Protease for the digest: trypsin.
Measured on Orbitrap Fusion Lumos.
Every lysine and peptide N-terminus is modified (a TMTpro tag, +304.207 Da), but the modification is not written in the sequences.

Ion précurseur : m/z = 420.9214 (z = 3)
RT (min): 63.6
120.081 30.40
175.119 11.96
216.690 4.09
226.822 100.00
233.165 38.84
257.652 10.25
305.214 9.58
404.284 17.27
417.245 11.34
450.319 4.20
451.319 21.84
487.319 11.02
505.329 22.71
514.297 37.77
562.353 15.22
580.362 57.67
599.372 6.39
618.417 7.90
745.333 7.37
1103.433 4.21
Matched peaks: y(1) (175.119) | y(3) (417.245) | y(4) (514.297) | y(4)++ (257.652) | b(1) (404.284) | b(2) (505.329) | b(3) (618.417) | b(2)-H2O (487.319) | intact tag (305.214)
Leading candidate: VTLEPLER (confidence 99%)
Mods: only the fixed ones; Elemental formula: C50[13C]7H98N12[15N]2O17; Monoisotopic mass: 1259.7410 Da; Explained intensity: 33%; Bond coverage: 6 of 7; Neutral mass: 1259.742 Da; Residues the ladder does not order: L6-E7